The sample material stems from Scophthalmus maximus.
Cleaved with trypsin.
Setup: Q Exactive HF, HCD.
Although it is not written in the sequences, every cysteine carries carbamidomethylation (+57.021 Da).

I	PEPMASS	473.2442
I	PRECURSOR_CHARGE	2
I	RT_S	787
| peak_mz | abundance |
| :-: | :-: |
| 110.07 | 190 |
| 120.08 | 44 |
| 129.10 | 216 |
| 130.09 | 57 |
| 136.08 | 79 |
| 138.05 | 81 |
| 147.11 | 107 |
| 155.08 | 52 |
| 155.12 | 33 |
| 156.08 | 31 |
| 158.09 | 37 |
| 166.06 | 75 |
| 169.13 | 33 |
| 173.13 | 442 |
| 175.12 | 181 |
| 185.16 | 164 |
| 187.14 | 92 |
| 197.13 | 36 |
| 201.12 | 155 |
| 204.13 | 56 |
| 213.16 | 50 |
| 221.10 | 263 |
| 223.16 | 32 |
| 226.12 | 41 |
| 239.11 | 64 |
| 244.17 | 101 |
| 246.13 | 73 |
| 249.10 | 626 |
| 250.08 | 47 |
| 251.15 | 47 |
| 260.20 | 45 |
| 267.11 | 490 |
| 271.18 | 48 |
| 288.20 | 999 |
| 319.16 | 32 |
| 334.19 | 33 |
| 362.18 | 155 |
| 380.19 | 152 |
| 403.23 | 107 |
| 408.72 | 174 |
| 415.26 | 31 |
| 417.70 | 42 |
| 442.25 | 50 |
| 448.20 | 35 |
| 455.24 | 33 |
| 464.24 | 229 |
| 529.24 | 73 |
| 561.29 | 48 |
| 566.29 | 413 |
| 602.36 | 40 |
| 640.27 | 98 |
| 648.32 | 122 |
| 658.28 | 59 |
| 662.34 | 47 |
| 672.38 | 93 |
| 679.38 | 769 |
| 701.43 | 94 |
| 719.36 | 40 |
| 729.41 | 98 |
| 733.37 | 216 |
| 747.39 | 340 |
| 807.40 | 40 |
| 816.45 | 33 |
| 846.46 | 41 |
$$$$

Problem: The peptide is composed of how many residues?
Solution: Length: 7 residues.

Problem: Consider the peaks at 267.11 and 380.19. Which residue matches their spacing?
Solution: The separation is 113.08, consistent with leucine or isoleucine (L/I) at residue mass 113.08.

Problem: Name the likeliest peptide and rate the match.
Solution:
1) EHLYDLR	very likely
2) EHIYDLR	long shot
The I/L forms fit the peaks equally well.

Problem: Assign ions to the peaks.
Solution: 110.07 = imm H | 136.08 = imm Y | 158.09 = y1-NH3 | 175.12 = y1 | 223.16 = int HL-CO | 239.11 = a2 | 249.10 = b2-H2O | 251.15 = int HL | 267.11 = b2 | 271.18 = y2-NH3 | 288.20 = y2 | 362.18 = b3-H2O | 380.19 = b3 | 403.23 = y3 | 408.72 = y6^2+ | 464.24 = parent-H2O^2+ | 529.24 = int HLYD | 566.29 = y4 | 640.27 = b5-H2O | 658.28 = b5 | 679.38 = y5

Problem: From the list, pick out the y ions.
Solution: y1, y2, y3, y4, y5 and y6.

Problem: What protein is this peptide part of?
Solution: Interleukin-12 subunit beta (IL12B, A0A6A4T357), residues 984 to 990 (shared; other genes: 5).